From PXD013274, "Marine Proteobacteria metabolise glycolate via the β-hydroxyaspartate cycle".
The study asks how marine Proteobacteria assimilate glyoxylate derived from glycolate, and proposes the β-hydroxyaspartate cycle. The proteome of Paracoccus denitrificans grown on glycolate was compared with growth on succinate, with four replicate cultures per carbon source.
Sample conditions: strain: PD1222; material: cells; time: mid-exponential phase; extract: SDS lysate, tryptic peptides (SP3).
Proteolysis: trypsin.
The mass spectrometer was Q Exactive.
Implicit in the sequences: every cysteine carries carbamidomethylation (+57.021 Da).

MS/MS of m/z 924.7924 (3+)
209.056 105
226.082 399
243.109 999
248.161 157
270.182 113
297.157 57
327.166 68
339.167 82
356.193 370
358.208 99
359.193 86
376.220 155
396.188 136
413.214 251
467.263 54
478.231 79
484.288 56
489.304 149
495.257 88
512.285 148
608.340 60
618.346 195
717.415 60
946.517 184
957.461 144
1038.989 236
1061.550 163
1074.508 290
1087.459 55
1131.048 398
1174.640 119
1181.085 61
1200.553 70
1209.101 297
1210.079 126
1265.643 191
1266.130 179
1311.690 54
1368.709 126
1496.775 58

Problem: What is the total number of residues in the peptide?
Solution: 25 residues long.

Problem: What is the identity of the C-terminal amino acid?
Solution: Lysine (K)

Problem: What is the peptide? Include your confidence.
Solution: NQLGVLAYCQEQGHIDGTAVEIQTK, probability 99%

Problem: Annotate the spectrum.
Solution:
* 226.082 = b2-NH3
* 243.109 = b2
* 248.161 = y2
* 270.182 = internal LGV
* 339.167 = b3-NH3
* 356.193 = b3
* 358.208 = y3-H2O
* 359.193 = y3-NH3
* 376.220 = y3
* 396.188 = b4-NH3
* 413.214 = b4
* 484.288 = a5
* 489.304 = y4
* 495.257 = b5-NH3
* 512.285 = b5
* 608.340 = b6-NH3
* 618.346 = y5
* 717.415 = y6
* 946.517 = y9
* 957.461 = y17(2+)
* 1038.989 = y18(2+)
* 1061.550 = y10
* 1074.508 = y19(2+)
* 1131.048 = y20(2+)
* 1174.640 = y11
* 1209.101 = y22(2+)
* 1265.643 = y23(2+)
* 1311.690 = y12
* 1368.709 = y13
* 1496.775 = y14

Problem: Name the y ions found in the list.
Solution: y2, y3, y4, y5, y6, y9, y10, y11, y12, y13, y14, y17, y18, y19, y20, y22 and y23.

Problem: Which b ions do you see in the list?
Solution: b2, b3, b4 and b5.